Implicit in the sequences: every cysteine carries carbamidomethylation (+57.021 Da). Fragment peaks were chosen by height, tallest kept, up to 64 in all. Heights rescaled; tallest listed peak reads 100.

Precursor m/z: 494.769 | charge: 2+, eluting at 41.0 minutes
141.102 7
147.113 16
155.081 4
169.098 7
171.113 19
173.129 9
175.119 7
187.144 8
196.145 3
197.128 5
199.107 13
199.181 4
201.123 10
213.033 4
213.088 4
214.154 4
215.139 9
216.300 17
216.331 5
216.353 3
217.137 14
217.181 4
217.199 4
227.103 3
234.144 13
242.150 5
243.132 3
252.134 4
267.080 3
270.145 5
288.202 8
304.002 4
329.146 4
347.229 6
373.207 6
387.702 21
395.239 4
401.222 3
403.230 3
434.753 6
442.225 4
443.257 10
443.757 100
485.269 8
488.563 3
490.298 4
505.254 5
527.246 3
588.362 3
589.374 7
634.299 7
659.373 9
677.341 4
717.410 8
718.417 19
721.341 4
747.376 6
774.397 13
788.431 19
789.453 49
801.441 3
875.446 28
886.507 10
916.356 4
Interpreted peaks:
y1	147.113
y6	659.373
y8	875.446
b2	201.123
a2	173.129
Possible peptides:
1) ISEGLDNLK | fairly confident, 90%
Modifications: none; Calculated monoisotopic mass: 987.5237 Da; Intensity explained: 12%; From protein: Anthrax toxin receptor (ANTXR2, A0AAA9RZM4); Residues: 102-110; Organism: Bos taurus; Neutral mass: 987.523 Da; Order taken from the database: G4-L8
Likely interfering peptide: TPAEQLLSK/2 at m/z 493.78, with b2 199.107, y2 234.144, b3 270.145, y3 347.229, b5 527.246, y6 717.410

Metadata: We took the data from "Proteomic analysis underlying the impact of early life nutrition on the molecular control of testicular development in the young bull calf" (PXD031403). The sample is from Bos taurus. Experimental condition: material: testes parenchyma. Digestion protease: trypsin. Instrument: Q Exactive; fragmentation: HCD.